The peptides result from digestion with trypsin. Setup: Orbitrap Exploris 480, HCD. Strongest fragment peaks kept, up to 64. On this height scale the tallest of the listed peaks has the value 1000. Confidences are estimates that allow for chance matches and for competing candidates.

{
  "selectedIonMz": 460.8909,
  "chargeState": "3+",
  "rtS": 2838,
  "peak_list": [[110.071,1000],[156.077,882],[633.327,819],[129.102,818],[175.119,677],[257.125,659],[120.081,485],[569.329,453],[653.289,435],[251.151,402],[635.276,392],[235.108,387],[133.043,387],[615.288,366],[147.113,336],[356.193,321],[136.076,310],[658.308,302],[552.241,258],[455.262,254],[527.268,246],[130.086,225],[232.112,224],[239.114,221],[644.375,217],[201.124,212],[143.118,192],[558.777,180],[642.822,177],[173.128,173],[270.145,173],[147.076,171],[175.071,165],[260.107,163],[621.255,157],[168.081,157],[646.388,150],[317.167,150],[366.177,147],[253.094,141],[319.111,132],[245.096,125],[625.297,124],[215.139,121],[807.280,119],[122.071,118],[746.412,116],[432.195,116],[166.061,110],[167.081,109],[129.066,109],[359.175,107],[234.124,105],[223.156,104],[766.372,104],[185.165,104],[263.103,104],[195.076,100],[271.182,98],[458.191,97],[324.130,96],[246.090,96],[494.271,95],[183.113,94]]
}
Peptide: LHDGETLC(cam)VVTH (99%)
Modifications: carbamidomethylation on C8; Monoisotopic mass: 1379.6503 Da; Error: +0.4 ppm; Cleavages seen: 9 of 11; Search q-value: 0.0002; Neutral mass: 1379.651 Da; Termini: one end was not made by the enzyme; Order not fixed by the main ion series: L1-H2, G4-E5
Peak annotations:
| m/z | ion |
|---|---|
| 110.071 | imm. H |
| 129.066 | y(2) 2+ |
| 133.043 | imm. C(cam) |
| 156.077 | y(1) |
| 223.156 | a(2) |
| 239.114 | y(2)-H2O |
| 251.151 | b(2) |
| 257.125 | y(2) |
| 356.193 | y(3) |
| 359.175 | int. C(cam)VV |
| 366.177 | b(3) |
| 455.262 | y(4) |
| 552.241 | b(5) |
| 615.288 | y(5) |
| 625.297 | a(6) |
| 635.276 | b(6)-H2O |
| 653.289 | b(6) |
| 766.372 | b(7) |